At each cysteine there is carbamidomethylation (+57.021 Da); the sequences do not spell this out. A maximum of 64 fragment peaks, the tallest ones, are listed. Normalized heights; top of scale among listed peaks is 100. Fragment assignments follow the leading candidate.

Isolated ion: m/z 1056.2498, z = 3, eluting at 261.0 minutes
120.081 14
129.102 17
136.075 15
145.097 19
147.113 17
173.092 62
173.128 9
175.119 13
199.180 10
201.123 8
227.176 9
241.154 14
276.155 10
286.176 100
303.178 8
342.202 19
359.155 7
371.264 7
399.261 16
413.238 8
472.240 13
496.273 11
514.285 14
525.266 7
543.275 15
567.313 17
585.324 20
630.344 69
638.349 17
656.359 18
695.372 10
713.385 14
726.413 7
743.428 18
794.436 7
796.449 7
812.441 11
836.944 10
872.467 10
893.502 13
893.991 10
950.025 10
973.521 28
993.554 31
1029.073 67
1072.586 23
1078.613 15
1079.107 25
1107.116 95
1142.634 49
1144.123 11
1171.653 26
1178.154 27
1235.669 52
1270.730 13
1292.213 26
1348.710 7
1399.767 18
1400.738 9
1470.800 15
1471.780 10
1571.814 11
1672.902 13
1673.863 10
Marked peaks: 147.113 y1 +K, 276.155 y2 +E, 630.344 y5 +PKE, 743.428 y6 +I, 872.467 y7 +E, 973.521 y8 +T, 1072.586 y9 +V, 1171.653 y10 +V, 1270.730 y11 +V, 1399.767 y12 +E, 1470.800 y13 +A, 1672.902 y15 +TT, 836.944 y15++, 893.502 y16++ +L, 993.554 y18++ +SL, 1029.073 y19++ +A, 1078.613 y20++ +V, 1107.116 y21++ +G, 1142.634 y22++ +A, 1178.154 y23++ +A, 1235.669 y24++ +D, 1292.213 y25++ +L, 129.102 y1-H2O, 145.097 int TA-CO, 173.092 int TA, 173.128 int SL-CO, 199.180 int LL-CO, 201.123 int SL, 227.176 int LL, 286.176 int TAL, 342.202 int LLD, 399.261 int TALL, 413.238 int ALLD, 1079.107 y20++ isotope
Interpretation: (+43.01)-VRTALLDAAGVASLLTTAEVVVTEIPKEEK
ID confidence: 0.90
Alternative assignments: none
Mods: carbamylation on the N-terminus
Molecular formula: C139H240N36O47
Error: -7.0 ppm
Bond coverage: 21 of 29
Measured neutral mass: 3165.728 Da

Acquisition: The analysed material came from Homo sapiens. Sample conditions: material: cell line; strain: TYKNUCP. Precursor fragmentation: HCD.